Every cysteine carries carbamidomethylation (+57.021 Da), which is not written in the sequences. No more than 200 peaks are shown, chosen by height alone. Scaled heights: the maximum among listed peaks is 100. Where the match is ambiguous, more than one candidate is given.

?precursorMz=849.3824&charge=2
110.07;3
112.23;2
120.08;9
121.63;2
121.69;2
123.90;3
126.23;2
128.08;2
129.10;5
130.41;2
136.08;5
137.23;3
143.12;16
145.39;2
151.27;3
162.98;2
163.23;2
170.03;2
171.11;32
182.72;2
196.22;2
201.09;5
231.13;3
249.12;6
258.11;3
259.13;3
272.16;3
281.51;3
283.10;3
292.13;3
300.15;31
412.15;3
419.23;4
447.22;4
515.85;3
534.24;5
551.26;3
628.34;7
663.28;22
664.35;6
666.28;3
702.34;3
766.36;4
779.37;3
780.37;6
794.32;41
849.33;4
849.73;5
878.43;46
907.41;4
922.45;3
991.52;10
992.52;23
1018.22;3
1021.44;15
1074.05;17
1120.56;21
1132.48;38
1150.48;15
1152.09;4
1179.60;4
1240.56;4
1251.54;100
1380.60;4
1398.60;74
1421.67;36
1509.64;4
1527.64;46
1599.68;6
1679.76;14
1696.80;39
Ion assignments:
ion	m/z
Imm-F	120.08
y_1-H2O+	129.10
a_2+	143.12
b_2+	171.11
internal AE	201.09
internal FT	249.12
y_2-NH3+	259.13
a_3+	272.16
b_3+	300.15
a_4+	419.23
b_4+	447.22
y_4+	534.24
y_5+	663.28
y_6+	794.32
y_7+	907.41
y_8+	1021.44
y_9-H2O+	1132.48
y_9+	1150.48
y_10+	1251.54
y_11-H2O+	1380.60
y_11+	1398.60
y_12-H2O+	1509.64
y_12+	1527.64
First choice: VAEFTT[+27.9949]NLMEEEEK
Estimated probability: 90%
Molecular formula: C72H112N16O29S | Error: +0.0 ppm | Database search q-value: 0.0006 | Observed mass: 1696.750 Da

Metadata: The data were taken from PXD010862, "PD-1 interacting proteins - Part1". Source organism: Mus musculus. The study identifies proteins interacting with the coinhibitory receptor PD-1 in primary mouse CD4+ effector T cells by affinity purification of endogenously Twin-Strep-tagged PD-1 followed by mass spectrometry. Cells from PD-1-OST knock-in mice and from wild-type control mice were left unstimulated or treated with pervanadate for 2, 5 or 15 min, in three independent biological replicates. Experimental condition: material: CD4+ effector T cells; extract: Strep-Tactin affinity purification of PD-1 complexes. Digestion was done with trypsin. Data acquired on Orbitrap Fusion Lumos. These are deconvoluted peaks, so an ion of higher charge, the precursor included, can appear at its 1+ m/z.